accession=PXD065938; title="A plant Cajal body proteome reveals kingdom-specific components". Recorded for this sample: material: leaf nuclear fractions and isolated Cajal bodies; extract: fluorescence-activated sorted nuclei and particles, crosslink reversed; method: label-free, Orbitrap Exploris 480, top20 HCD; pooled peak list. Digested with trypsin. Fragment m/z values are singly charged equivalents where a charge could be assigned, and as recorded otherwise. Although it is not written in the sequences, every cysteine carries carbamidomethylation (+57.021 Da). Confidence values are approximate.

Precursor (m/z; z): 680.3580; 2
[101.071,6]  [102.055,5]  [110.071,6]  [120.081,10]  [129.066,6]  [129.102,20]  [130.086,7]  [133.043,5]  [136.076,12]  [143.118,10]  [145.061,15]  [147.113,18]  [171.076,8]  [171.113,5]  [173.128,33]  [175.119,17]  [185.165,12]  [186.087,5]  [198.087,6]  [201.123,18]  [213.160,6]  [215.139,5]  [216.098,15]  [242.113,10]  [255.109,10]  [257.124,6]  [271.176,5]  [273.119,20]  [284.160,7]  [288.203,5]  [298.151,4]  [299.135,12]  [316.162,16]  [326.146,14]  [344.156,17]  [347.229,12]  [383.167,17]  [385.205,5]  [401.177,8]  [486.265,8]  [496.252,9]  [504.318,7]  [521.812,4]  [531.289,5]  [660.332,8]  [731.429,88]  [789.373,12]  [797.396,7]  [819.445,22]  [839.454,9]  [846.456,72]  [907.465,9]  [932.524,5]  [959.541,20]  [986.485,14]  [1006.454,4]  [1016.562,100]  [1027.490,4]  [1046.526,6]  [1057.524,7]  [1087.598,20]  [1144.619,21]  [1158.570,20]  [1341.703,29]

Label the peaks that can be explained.
* 101.071 = internal GA-CO
* 129.066 = internal GA
* 129.102 = y1-H2O
* 130.086 = y1-NH3
* 143.118 = internal GI-CO
* 145.061 = b2
* 147.113 = y1
* 171.113 = internal GI
* 173.128 = internal SL-CO
* 186.087 = internal GAG
* 198.087 = b3-H2O
* 201.123 = internal SL
* 216.098 = b3
* 255.109 = b4-H2O
* 257.124 = internal GAGA
* 273.119 = b4
* 316.162 = a5
* 326.146 = b5-H2O
* 344.156 = b5
* 347.229 = y3
* 383.167 = b6-H2O
* 385.205 = internal PSSL
* 401.177 = b6
* 496.252 = b7-H2O
* 731.429 = y7
* 846.456 = y8
* 959.541 = y9
* 1016.562 = y10
* 1087.598 = y11
* 1144.619 = y12

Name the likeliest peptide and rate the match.
SGAGAGIDPSSLSIK (confidence 0.99)

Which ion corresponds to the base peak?
The peak at m/z 1016.562 comes from y10, that is, the last 10 residues (GIDPSSLSIK), charge 1+.

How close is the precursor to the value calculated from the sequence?
The m/z calculates to 680.3594, so the error is -2.0 ppm.

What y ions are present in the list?
y1, y3, y7, y8, y9, y10, y11 and y12.

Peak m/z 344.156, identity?
What appears at m/z 344.156 is b5, namely the first 5 residues (SGAGA), charge 1+.